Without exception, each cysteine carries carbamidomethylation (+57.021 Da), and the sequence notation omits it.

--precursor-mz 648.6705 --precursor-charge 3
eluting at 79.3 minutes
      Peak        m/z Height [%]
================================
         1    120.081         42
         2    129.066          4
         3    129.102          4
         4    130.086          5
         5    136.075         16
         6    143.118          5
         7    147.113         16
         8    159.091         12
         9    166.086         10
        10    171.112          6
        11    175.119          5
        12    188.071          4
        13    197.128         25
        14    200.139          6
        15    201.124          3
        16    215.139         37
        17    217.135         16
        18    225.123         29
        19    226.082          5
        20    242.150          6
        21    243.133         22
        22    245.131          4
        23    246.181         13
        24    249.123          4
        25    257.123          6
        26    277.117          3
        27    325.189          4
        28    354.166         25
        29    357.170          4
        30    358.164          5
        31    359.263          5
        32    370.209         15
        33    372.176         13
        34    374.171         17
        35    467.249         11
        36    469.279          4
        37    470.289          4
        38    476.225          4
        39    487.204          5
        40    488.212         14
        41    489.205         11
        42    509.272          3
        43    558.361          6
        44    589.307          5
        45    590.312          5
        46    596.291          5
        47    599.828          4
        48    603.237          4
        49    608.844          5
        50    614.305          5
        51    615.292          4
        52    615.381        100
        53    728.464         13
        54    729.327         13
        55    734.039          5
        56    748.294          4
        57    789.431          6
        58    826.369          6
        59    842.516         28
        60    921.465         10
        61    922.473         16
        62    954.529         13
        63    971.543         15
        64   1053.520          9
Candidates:
  EIELEDPFENLGAQLVK | 99%
Mods: none; Precursor error: +0.5 ppm; Bonds covered: 12 of 16; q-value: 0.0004; Neutral mass: 1942.990 Da
Peak labels: 120.081 imm(F); 129.066 internal-GA; 129.102 y1-H2O; 130.086 y1-NH3; 143.118 internal-LG-CO; 147.113 y1; 171.112 internal-LG; 215.139 a2; 225.123 b2-H2O; 242.150 internal-QL; 243.133 b2; 246.181 y2; 249.123 internal-FE-CO; 257.123 internal-GAQ; 277.117 internal-FE; 354.166 b3-H2O; 359.263 y3; 370.209 internal-LGAQ; 372.176 b3; 374.171 internal-PFE; 467.249 b4-H2O; 487.204 internal-ELED; 488.212 internal-PFEN; 558.361 y5; 596.291 b5-H2O; 599.828 y11-NH3^2; 614.305 b5; 615.381 y6; 728.464 y7; 729.327 b6; 842.516 y8; 954.529 y9-NH3; 971.543 y9

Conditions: The sample was digested using trypsin. The instrument was Q Exactive, and the fragmentation method was HCD.